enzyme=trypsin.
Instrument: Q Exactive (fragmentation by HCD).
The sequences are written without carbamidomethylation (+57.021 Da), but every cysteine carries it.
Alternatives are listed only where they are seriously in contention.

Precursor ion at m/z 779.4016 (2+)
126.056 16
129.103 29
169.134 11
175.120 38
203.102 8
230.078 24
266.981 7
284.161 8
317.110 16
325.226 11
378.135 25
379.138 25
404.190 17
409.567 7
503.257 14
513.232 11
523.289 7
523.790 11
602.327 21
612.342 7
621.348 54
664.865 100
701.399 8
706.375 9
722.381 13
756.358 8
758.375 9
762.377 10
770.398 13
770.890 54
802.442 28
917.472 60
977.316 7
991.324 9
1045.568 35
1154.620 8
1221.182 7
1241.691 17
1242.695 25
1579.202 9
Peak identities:
175.120	y1
404.190	y3
503.257	y4
602.327	y5
701.399	y6
802.442	y7
917.472	y8
1045.568	y9
523.289	y9++
1241.691	y11
621.348	y11++
664.865	y12++
722.381	y13++
230.078	b2
317.110	b3
513.232	b5
756.358	b7
1154.620	b11
612.342	y11-H2O++
770.398	prec-H2O++
770.890	prec-NH3++
284.161	int SPV
325.226	int PVK
1242.695	y11 13C
Assignment: NDSPVKDTVVVNDR
How sure: 99%
Close rivals: n/a
Formula: C64H108N20O25; Calculated mass: 1556.7794 Da; Intensity explained: 75%; Backbone bonds with an ion: 11 of 13; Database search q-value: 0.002; Neutral mass: 1556.789 Da; Residues whose order the peaks leave open: P4-V5, N12-D13